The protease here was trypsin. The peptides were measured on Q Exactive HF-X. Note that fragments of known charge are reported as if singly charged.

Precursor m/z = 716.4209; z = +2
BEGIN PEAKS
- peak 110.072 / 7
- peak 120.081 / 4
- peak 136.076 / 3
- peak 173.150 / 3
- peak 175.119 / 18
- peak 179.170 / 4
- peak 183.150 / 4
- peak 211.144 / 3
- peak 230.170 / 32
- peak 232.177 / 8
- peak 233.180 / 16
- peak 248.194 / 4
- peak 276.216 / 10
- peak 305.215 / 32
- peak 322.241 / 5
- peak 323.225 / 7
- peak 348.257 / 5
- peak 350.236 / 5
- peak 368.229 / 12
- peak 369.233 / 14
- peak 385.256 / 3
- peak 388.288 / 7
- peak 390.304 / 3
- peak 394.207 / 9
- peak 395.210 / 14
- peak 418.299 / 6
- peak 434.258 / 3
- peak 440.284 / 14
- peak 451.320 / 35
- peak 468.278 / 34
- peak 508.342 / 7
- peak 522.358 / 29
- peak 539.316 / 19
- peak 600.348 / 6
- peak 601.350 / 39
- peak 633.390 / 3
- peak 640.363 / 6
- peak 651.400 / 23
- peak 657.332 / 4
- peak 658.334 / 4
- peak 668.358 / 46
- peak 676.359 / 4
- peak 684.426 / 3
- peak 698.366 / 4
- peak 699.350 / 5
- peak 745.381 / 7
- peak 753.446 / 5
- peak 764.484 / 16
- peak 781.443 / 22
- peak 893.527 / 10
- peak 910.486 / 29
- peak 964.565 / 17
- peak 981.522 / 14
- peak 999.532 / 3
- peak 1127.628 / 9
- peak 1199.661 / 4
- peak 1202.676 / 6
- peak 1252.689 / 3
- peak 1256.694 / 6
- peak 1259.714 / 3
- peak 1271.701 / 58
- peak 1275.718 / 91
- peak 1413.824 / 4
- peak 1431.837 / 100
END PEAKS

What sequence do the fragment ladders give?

Converting the precursor at m/z 716.4209 (2+) to neutral mass gives 1430.827 Da.

The y series is read from the C-terminus and starts from water plus a proton (19.018):
y1 451.320: +432.302 = K(+304.21)
y2 522.358: +71.038 = A
y3 651.400: +129.042 = E
y4 764.484: +113.084 = L/I
y5 893.527: +129.043 = E
y6 964.565: +71.038 = A
Difference between MH+ and the last y ion: 467.27 = Y with the terminal +304.21

With a proton (1.007) as the starting point, the b ladder from the N-terminus reads:
b1 468.278: +467.271 = Y with the terminal +304.21
b2 539.316: +71.038 = A
b3 668.358: +129.042 = E
b4 781.443: +113.085 = L/I
b5 910.486: +129.043 = E
b6 981.522: +71.036 = A
From the last b ion to the whole peptide (MH+, less water): 432.30 = K(+304.21)

Matched peptide: (+304.21)-YAEIEAK(+304.21). Calculated mass: 1430.827 Da. The steps do not tell L from I, so the letters chosen there are not shown by the ladders.

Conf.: 0.99
Identified fragments: 136.076 -> immonium Y | 305.215 -> intact tag | 440.284 -> a1 | 451.320 -> y1 | 468.278 -> b1 | 522.358 -> y2 | 539.316 -> b2 | 633.390 -> y3-H2O | 640.363 -> a3 | 651.400 -> y3 | 668.358 -> b3 | 753.446 -> a4 | 764.484 -> y4 | 781.443 -> b4 | 893.527 -> y5 | 910.486 -> b5 | 964.565 -> y6 | 981.522 -> b6 | 1431.837 -> p